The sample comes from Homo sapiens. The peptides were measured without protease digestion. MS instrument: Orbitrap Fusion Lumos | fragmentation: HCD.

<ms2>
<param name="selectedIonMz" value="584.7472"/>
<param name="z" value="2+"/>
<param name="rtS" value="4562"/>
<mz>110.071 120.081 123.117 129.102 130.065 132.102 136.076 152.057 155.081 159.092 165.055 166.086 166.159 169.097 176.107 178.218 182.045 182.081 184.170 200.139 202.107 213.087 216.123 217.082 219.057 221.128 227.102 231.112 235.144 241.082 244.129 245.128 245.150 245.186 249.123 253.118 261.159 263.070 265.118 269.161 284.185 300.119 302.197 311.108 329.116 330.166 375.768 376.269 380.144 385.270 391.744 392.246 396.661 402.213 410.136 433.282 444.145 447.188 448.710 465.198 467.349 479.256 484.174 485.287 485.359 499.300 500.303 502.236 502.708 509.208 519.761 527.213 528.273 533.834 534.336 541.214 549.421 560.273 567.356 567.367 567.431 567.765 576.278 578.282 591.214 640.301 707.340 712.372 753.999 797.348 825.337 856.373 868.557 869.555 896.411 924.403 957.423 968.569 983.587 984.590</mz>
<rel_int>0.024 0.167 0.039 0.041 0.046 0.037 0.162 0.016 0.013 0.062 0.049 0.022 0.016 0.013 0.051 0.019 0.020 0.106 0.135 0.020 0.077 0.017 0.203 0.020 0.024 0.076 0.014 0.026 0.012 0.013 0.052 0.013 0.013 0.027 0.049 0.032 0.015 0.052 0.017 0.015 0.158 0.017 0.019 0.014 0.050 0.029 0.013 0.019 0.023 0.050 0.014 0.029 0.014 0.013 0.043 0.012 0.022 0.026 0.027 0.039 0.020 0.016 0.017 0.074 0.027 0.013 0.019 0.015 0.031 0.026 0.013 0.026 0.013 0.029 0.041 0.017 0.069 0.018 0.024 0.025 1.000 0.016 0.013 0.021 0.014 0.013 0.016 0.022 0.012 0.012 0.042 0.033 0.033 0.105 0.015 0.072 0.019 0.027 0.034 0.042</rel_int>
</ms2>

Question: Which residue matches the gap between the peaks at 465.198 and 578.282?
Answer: gap=113.084; residue=leucine or isoleucine (L/I); residue mass=113.084

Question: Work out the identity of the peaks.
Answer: y1 = 182.081, y2 = 329.116, y3 = 444.145, y4 = 591.214, b2 = 249.123, b4 = 465.198, b5 = 578.282, y2-CH4SO = 265.118, y2-H2O = 311.108, y3-CH4SO = 380.144, y4-CH4SO = 527.213, y5-CH4SO = 640.301, y7-CH4SO = 856.373, y8-CH4SO = 957.423, b2-H2O = 231.112, b4-H2O = 447.188, b5-H2O = 560.273, b6-H2O = 707.340, a2 = 221.128, imm F = 120.081, imm Y = 136.076

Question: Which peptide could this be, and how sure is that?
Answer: FTSEIFDM[Oxidation]Y
Certainty: 0.99

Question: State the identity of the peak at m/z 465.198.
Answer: What appears at m/z 465.198 is b4, namely the first 4 residues (FTSE), charge 1+.